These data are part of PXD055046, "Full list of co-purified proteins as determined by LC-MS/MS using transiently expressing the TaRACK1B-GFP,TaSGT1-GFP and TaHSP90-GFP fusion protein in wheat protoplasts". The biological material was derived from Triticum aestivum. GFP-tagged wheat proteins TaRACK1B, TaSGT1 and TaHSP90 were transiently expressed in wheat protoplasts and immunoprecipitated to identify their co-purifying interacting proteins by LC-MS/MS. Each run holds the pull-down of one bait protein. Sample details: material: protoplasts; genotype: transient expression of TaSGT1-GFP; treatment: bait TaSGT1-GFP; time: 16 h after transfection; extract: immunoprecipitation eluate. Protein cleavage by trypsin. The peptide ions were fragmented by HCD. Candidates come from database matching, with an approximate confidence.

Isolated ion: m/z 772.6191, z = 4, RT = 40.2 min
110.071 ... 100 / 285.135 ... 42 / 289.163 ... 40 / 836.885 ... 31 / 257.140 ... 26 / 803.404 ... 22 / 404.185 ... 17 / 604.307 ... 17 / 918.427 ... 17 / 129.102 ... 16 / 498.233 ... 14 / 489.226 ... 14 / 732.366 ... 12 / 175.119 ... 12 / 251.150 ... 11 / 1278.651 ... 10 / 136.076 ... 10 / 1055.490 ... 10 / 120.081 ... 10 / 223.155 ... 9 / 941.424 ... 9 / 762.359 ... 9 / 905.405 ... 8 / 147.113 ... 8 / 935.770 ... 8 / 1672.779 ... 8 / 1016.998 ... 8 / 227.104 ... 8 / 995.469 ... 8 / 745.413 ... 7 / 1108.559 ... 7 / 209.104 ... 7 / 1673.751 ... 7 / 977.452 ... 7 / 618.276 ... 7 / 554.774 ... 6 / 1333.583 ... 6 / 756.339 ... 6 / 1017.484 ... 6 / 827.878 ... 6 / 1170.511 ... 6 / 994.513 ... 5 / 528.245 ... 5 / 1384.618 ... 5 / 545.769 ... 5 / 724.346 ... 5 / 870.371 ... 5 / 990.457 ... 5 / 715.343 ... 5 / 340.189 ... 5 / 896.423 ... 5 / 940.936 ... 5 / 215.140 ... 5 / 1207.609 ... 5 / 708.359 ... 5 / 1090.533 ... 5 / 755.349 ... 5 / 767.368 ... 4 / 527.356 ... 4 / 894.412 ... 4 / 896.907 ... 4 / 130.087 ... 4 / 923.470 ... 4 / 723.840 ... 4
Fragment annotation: 110.071 -> Imm-H; 285.135 -> b(2)+; 289.163 -> y(2)+; 836.885 -> y(14)++; 257.140 -> a(2)+; 803.404 -> y(7)+; 404.185 -> y(3)+; 604.307 -> y(5)+; 918.427 -> y(8)+; 498.233 -> b(8)++; 489.226 -> b(8)-H2O++; 732.366 -> y(6)+; 175.119 -> y(1)+; 251.150 -> int(HL); 1278.651 -> b(11)+; 136.076 -> Imm-Y; 1055.490 -> y(9)+; 120.081 -> Imm-F; 223.155 -> int(HL-CO); 762.359 -> b(19)+++; 905.405 -> y(15)++; 1672.779 -> y(14)+; 1016.998 -> b(17)++; 227.104 -> int(PE); 995.469 -> b(8)+; 1108.559 -> b(9)+; 209.104 -> int(AH); 977.452 -> b(8)-H2O+; 618.276 -> int(PELYD); 554.774 -> b(9)++; 1333.583 -> y(11)+; 827.878 -> y(14)-H2O++; 1170.511 -> y(10)+; 528.245 -> y(9)++; 545.769 -> b(9)-H2O++; 724.346 -> y(12)++ isotope; 990.457 -> y(17)++; 715.343 -> y(6)-NH3+; 340.189 -> int(PEL); 896.423 -> y(15)-H2O++; 940.936 -> y(16)++; 215.140 -> int(LT); 1207.609 -> b(10)+; 708.359 -> b(12)++; 1090.533 -> b(9)-H2O+; 894.412 -> b(7)+; 896.907 -> y(15)-NH3++; 723.840 -> y(12)++
What it could be: {"HFHLTEETLVAHPELYDHDAQSLDNR": "99%"}
Share of listed intensity explained: 85%
Bonds covered: 18 of 25
Precursor neutral mass: 3086.447 Da